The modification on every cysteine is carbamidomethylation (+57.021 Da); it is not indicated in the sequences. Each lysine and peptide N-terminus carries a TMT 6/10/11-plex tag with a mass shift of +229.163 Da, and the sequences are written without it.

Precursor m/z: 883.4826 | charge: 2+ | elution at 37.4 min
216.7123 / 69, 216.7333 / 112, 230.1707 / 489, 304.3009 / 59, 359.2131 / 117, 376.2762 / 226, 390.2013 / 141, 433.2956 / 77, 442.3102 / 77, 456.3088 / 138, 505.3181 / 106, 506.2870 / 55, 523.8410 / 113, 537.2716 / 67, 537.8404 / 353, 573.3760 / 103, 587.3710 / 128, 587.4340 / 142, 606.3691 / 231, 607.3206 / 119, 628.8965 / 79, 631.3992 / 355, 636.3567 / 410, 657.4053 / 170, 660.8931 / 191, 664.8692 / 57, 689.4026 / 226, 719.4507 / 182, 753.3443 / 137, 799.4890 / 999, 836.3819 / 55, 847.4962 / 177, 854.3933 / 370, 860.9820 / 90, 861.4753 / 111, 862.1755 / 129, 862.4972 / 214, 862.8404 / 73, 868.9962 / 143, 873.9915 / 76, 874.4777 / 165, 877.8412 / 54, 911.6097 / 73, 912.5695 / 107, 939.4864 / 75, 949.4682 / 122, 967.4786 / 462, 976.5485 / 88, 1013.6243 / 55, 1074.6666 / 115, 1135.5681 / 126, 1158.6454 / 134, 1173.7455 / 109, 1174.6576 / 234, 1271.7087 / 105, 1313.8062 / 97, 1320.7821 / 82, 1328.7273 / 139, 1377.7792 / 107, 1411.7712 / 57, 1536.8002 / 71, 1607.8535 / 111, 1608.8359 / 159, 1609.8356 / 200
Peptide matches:
#1 CFSETIPAPTGK - 99%
PTMs: only the fixed ones
Molecular formula: C73[13C]8H130N16[15N]2O23S
Theoretical neutral mass: 1764.9486 Da
Share of listed intensity explained: 39%
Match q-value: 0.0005
Order not fixed by the main ion series: S3-E4, P7-A8, P9-T10
Assigned peaks: 230.1707 = intact tag, 376.2762 = y1, 390.2013 = b1, 433.2956 = y2, 537.2716 = b2, 631.3992 = y4, 753.3443 = b4, 799.4890 = y6, 836.3819 = b5-H2O, 854.3933 = b5, 874.4777 = prec-H2O²⁺, 912.5695 = y7, 939.4864 = a6, 949.4682 = b6-H2O, 967.4786 = b6, 1013.6243 = y8, 1135.5681 = b8

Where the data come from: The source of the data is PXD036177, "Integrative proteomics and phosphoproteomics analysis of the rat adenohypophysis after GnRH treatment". The sample comes from Rattus norvegicus. Conditions of this sample: material: adenohypophysis; multiplexed conditions: negative control and GnRH (gonadorelin) treated. The proteins were cleaved with trypsin. Measured on Q Exactive HF (HCD).